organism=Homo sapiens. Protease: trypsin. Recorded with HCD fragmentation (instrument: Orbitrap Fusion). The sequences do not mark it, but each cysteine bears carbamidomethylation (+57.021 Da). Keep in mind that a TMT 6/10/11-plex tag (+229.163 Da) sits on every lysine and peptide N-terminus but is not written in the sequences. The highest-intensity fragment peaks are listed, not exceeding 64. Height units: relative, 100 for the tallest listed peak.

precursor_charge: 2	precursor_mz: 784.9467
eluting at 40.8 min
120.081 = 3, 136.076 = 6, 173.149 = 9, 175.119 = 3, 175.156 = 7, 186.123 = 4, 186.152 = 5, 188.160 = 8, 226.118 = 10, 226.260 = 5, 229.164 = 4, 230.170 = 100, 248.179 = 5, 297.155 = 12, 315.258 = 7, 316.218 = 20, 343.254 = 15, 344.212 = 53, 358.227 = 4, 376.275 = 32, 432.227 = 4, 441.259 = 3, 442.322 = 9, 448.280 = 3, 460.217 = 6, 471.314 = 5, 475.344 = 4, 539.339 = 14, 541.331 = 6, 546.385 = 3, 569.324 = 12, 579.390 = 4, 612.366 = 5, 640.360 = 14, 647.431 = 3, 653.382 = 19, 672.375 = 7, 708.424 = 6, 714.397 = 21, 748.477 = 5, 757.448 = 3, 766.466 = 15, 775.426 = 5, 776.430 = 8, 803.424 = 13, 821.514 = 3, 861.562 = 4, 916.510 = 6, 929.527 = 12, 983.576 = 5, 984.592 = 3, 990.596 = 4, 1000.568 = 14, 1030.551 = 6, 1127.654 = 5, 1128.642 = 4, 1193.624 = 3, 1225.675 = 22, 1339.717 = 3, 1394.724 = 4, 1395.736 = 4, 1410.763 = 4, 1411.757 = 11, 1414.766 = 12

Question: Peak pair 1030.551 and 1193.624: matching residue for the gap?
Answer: The spacing comes out at 163.073. That corresponds to tyrosine (Y), residue mass 163.063.

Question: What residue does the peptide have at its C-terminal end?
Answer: Lysine (K).

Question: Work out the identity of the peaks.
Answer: 136.08 [Y immonium], 226.12 [int PQ], 230.17 [intact tag], 297.16 [int PQA], 316.22 [a1], 344.21 [b1], 376.28 [y1], 460.22 [int PQAY], 539.34 [y2], 541.33 [a3], 569.32 [b3], 612.37 [a4], 640.36 [b4], 653.38 [y3], 766.47 [y4], 775.43 [a5], 776.43 [p-17^2], 803.42 [b5], 916.51 [b6], 929.53 [y5], 1000.57 [y6], 1030.55 [b7], 1193.62 [b8], 1225.68 [y8]

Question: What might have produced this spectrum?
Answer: NPQAYLNYK (firm)

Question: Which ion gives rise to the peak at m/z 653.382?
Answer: Ion: y3. m/z: 653.382. Corresponds to the last 3 residues (NYK), charge 1+.